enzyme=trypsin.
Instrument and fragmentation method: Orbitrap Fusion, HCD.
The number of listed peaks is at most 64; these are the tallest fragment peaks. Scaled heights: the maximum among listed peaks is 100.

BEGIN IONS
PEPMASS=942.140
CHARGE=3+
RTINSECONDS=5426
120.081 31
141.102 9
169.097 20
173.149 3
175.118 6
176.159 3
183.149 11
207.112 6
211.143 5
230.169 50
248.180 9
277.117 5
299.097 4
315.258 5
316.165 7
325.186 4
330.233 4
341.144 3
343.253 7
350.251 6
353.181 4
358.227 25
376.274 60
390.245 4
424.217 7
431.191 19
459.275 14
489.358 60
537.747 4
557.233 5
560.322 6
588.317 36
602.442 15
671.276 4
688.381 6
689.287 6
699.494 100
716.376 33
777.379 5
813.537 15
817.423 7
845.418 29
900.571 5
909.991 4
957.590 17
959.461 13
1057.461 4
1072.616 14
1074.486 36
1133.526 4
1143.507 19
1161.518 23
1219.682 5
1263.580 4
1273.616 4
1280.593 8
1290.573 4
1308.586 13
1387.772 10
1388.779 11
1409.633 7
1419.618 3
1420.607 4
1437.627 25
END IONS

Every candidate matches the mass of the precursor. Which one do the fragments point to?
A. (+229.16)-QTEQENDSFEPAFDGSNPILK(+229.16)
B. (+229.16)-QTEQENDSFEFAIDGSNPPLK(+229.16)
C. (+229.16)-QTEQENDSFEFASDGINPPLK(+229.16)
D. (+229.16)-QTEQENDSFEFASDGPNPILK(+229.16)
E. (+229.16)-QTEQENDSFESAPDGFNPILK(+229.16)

Option A, (+229.16)-QTEQENDSFEPAFDGSNPILK(+229.16).

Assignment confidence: firm
Peaks accounted for:
m/z 120.08: immonium F
m/z 141.10: int. PA-CO
m/z 169.10: int. PA
m/z 183.15: int. PI-CO
m/z 211.14: int. PI
m/z 230.17: tag ion
m/z 277.12: int. FE
m/z 316.17: int. PAF
m/z 325.19: int. NPI
m/z 330.23: a1
m/z 350.25: y4²⁺
m/z 358.23: b1
m/z 376.27: y1
m/z 431.19: int. PAFD
m/z 459.28: b2
m/z 489.36: y2
m/z 560.32: a3
m/z 588.32: b3
m/z 602.44: y3
m/z 688.38: a4
m/z 699.49: y4
m/z 716.38: b4
m/z 813.54: y5
m/z 817.42: a5
m/z 845.42: b5
m/z 900.57: y6
m/z 957.59: y7
m/z 959.46: b6
m/z 1057.46: b7-NH3
m/z 1072.62: y8
m/z 1074.49: b7
m/z 1133.53: a8
m/z 1143.51: b8-H2O
m/z 1161.52: b8
m/z 1219.68: y9
m/z 1280.59: a9
m/z 1290.57: b9-H2O
m/z 1308.59: b9
m/z 1387.77: y11
m/z 1388.78: y11 13C
m/z 1409.63: a10
m/z 1419.62: b10-H2O
m/z 1420.61: b10-NH3
m/z 1437.63: b10